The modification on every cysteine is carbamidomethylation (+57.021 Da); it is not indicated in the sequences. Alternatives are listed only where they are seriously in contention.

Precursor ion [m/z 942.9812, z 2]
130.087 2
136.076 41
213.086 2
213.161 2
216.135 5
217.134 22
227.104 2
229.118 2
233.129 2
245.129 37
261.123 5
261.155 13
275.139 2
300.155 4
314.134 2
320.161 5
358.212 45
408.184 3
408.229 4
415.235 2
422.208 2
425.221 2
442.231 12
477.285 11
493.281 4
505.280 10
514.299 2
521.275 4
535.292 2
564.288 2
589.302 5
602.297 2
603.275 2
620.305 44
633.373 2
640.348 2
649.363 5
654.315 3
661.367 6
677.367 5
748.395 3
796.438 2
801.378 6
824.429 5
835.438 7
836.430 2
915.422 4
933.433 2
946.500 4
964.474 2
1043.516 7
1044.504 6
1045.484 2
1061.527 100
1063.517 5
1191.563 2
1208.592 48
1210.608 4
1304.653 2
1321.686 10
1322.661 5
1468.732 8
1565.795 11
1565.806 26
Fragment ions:
- y2 +NK, 261.155
- y3 +F, 408.229
- y5 +PD, 620.305
- y6 +K, 748.395
- y7 +S, 835.438
- y8 +E, 964.474
- y9 +P, 1061.527
- y10 +F, 1208.592
- y11 +L, 1321.686
- y12 +F, 1468.732
- y13 +P, 1565.795
- b3 +GVY, 320.161
- b5 +PF, 564.288
- b6 +L, 677.367
- b7 +F, 824.429
- y1-NH3, 130.087
- y5-H2O, 602.297
- y5-NH3, 603.275
- y9-H2O, 1043.516
- y9-NH3, 1044.504
- y10-NH3, 1191.563
- y11-NH3, 1304.653
- a7, 796.438
- int. PD, 213.086
- int. SK, 216.135
- int. PF-CO, 217.134
- int. PE, 227.104
- int. YP-CO, 233.129
- int. PF, 245.129
- int. YP, 261.123
- int. PES, 314.134
- int. PFL, 358.212
- int. PESK, 442.231
- int. PFLF, 505.280
- int. YPFL, 521.275
- Y immonium, 136.076
What it could be:
1) GVYPFLFPESKPDFNK (secure, 99%)
Modified residues: none
Calculated monoisotopic mass: 1883.9458 Da
Bonds covered: 11 of 15
Taxon: Verticillium dahliae

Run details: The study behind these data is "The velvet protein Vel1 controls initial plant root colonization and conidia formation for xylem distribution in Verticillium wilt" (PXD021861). Sample source (organism): Verticillium dahliae JR2. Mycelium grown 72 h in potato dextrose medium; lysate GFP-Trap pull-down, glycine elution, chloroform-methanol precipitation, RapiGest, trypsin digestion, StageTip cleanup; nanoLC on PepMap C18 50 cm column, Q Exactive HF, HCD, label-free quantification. Experimental condition: strain: JR2; material: mycelium; medium: potato dextrose medium; time: 72 h growth; extract: GFP-Trap affinity pull-down. The digest was prepared with trypsin. Instrument: Q Exactive HF. The software merged each recognised isotope cluster into one peak at charge 1.